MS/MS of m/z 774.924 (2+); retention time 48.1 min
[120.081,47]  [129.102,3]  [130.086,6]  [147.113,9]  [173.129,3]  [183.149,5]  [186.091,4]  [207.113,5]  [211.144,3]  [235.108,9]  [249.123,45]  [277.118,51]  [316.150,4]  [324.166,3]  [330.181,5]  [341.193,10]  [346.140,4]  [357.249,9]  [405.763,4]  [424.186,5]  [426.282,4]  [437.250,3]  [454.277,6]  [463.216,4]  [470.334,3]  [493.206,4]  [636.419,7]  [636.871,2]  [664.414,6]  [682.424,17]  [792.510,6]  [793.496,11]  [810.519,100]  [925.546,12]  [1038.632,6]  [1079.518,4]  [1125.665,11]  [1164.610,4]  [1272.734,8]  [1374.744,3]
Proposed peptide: FEFSLDPSRLPIK
Confidence: high, 99%
Formula: C73H113N17O20
Calculated monoisotopic mass: 1547.8348 Da
Explained intensity: 88%
Bonds covered: 8 of 12
Precursor neutral mass: 1547.833 Da
Order taken from the database: F1-E2, P7-R9, P11-I12
Labelled peaks: {"810.519": "y7", "277.118": "b2", "120.081": "immonium F", "249.123": "a2", "925.546": "y8", "1125.665": "y10", "793.496": "y7-NH3", "341.193": "PSR internal", "235.108": "FS internal", "357.249": "y3", "147.113": "y1", "1272.734": "y11", "792.510": "y7-H2O", "1038.632": "y9", "130.086": "y1-NH3", "454.277": "PSRL internal", "664.414": "PSRLPI internal", "207.113": "FS-CO internal", "183.149": "LP-CO internal", "424.186": "b3", "405.763": "y7^2", "463.216": "FSLD internal", "493.206": "b4-H2O", "316.150": "SLD internal", "1079.518": "b9", "129.102": "y1-H2O", "470.334": "y4", "211.144": "LP internal", "636.871": "y11^2"}

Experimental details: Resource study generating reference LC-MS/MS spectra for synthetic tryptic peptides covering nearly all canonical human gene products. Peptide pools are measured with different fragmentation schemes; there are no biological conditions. How were the ions fragmented? By HCD. Origin: chemical peptide synthesis.